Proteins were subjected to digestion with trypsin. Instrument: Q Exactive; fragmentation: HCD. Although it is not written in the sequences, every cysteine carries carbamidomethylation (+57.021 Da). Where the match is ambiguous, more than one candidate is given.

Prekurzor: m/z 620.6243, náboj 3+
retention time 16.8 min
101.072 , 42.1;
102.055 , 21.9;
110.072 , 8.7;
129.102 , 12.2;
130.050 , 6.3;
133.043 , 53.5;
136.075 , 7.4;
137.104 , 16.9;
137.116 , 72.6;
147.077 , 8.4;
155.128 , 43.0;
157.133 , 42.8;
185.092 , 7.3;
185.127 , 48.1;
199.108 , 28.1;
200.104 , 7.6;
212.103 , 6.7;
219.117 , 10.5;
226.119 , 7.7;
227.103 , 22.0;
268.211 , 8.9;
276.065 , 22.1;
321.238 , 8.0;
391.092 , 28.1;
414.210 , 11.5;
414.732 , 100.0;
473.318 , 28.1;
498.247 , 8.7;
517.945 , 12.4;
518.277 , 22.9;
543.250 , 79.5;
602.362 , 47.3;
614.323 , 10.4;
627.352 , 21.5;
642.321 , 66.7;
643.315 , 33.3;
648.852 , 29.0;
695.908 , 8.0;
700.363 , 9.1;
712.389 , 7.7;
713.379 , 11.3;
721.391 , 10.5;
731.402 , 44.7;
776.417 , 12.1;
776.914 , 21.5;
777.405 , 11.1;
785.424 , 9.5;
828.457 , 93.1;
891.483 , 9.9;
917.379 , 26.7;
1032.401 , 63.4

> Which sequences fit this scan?
RQEEVCDDPEELRGK
Probability correct: 0.99
Other contenders: n/a

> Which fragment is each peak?
414.732 y7++
828.457 y7
543.250 b4
642.321 b5
1032.401 b8
133.043 imm C(cam)
602.362 y5
731.402 y6
101.072 imm Q
199.108 internal-PE-CO
391.092 internal-CDD
473.318 y4
917.379 b7
276.065 internal-CD
227.103 internal-PE
102.055 imm E
129.102 y1-H2O
414.210 b3
614.323 a5

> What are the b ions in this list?
b3, b4, b5, b7 and b8.

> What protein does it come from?
NAD-dependent protein deacetylase sirtuin-7 (SIRT7, Q9NRC8), residues 74 to 88.

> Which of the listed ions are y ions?
y4, y5, y6 and y7.